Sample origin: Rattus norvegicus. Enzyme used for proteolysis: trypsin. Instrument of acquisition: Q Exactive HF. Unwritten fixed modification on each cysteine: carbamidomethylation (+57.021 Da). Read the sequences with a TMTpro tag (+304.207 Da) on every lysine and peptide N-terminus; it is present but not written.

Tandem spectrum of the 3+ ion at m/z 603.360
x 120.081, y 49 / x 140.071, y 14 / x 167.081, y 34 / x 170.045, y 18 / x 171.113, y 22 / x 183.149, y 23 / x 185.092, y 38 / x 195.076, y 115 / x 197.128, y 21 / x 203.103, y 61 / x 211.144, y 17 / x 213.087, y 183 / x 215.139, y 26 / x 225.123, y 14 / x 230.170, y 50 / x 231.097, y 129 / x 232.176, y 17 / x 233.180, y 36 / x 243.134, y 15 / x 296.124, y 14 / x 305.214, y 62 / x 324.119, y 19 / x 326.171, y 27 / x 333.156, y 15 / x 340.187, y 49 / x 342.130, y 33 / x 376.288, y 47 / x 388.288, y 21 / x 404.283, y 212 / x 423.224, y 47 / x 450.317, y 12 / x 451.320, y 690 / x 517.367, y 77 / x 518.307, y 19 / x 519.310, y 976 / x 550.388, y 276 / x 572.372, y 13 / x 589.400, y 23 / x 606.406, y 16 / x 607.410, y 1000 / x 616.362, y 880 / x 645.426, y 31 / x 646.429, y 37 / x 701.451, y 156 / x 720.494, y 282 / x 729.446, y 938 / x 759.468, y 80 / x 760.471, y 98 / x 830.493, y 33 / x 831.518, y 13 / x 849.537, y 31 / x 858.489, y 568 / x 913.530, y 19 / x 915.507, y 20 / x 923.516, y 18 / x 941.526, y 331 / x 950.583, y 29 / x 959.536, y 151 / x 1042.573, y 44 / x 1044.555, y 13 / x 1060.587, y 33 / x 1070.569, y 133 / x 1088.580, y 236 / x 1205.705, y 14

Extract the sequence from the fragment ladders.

Precursor record: m/z 603.360 | charge 3+ | neutral mass 1807.058 Da.

y series, reading in from the C-terminus, initial value water plus a proton (19.018):
y1 451.320: +432.302 = K(+304.21)
y2 550.388: +99.068 = V
y3 607.410: +57.022 = G
y4 720.494: +113.084 = L/I
y5 849.537: +129.043 = E
y6 950.583: +101.046 = T
Gap between the last y ion and the whole peptide (MH+): 857.48 = an unassigned stretch

In the b series, reading runs from the N-terminus and begins at a proton (1.007):
b1 404.283: +403.276 = V with the terminal +304.21
b2 519.310: +115.027 = D
b3 616.362: +97.052 = P
b4 729.446: +113.084 = L/I
b5 858.489: +129.043 = E
b6 959.536: +101.047 = T
b7 1088.580: +129.044 = E

VDPLETEIGVK, calculated mass 1807.059 Da, is the peptide that was matched. Telling L from I takes more than these masses.

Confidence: 0.99
Marked peaks:
607.410: y3+
519.310: b2+
729.446: b4+
616.362: b3+
451.320: y1+
858.489: b5+
941.526: b6-H2O+
720.494: y4+
550.388: y2+
1088.580: b7+
404.283: b1+
213.087: internal DP
701.451: a4+
959.536: b6+
1070.569: b7-H2O+
231.097: internal ET
305.214: tag ion
203.103: internal ET-CO
340.187: internal PLE
376.288: a1+
185.092: internal DP-CO
830.493: a5+
1060.587: a7+
849.537: y5+
950.583: y6+
326.171: internal DPL
215.139: internal LE-CO
589.400: y3-H2O+
183.149: internal PL-CO
171.113: internal IG
211.144: internal PL
243.134: internal LE
225.123: internal LE-H2O
831.518: y5-H2O+